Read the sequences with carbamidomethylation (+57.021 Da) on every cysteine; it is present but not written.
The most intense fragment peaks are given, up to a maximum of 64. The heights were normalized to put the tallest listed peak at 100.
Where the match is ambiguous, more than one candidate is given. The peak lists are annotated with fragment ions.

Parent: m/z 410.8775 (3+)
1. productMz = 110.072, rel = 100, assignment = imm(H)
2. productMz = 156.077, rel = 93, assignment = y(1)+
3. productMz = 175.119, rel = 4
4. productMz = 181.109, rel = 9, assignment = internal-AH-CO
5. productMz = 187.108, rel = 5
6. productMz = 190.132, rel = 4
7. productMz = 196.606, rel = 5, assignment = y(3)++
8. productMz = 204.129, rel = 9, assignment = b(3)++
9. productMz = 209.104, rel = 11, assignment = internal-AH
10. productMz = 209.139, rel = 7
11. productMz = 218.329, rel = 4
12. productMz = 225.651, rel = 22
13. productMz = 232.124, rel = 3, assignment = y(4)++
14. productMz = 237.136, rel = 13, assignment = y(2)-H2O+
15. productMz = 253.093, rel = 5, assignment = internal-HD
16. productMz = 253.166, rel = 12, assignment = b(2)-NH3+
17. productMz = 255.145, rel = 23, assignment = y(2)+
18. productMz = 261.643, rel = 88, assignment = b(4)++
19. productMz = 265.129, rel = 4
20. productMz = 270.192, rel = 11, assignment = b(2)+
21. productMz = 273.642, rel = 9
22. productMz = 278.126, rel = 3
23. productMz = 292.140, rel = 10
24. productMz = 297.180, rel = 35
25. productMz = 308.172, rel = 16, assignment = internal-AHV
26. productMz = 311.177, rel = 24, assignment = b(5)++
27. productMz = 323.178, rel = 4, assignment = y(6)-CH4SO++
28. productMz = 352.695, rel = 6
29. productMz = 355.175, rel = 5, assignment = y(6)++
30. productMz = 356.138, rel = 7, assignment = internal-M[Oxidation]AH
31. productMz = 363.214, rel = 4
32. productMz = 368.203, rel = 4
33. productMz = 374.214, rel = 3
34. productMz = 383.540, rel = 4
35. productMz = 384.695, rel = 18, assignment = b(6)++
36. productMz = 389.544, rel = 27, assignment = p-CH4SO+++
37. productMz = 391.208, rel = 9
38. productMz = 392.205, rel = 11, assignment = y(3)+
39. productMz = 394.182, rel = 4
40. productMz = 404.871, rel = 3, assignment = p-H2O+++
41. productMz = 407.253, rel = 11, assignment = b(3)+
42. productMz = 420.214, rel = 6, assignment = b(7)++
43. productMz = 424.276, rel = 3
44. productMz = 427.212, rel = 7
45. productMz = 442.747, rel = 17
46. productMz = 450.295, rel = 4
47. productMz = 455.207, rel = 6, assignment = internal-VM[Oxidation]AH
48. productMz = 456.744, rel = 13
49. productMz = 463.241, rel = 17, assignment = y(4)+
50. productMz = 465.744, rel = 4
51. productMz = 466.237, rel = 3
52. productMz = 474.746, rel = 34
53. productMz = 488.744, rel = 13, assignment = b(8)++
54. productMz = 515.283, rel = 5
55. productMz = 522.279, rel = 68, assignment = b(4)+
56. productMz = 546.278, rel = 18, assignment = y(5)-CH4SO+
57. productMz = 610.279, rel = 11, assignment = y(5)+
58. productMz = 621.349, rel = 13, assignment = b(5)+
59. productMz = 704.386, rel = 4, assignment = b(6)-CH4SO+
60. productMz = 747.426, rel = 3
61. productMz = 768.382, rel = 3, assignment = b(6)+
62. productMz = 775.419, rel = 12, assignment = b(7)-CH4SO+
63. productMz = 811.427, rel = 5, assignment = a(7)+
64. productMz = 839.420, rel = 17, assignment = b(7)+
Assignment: LRHDVM[Oxidation]AHVH - very high
Elemental formula: C52H83N19O14S
Precursor error: +1.6 ppm
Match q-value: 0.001
Protein match: Adenylosuccinate lyase (ADSL, P30566)
Position in protein: 84-93
Protein's organism: Homo sapiens
Neutral mass: 1229.611 Da
Termini: one end was not made by the enzyme
Residues whose order the peaks leave open: L1-R2

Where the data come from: Organism of origin: Homo sapiens. Proteolytic enzyme: trypsin. How were the spectra acquired? On Q Exactive, using HCD.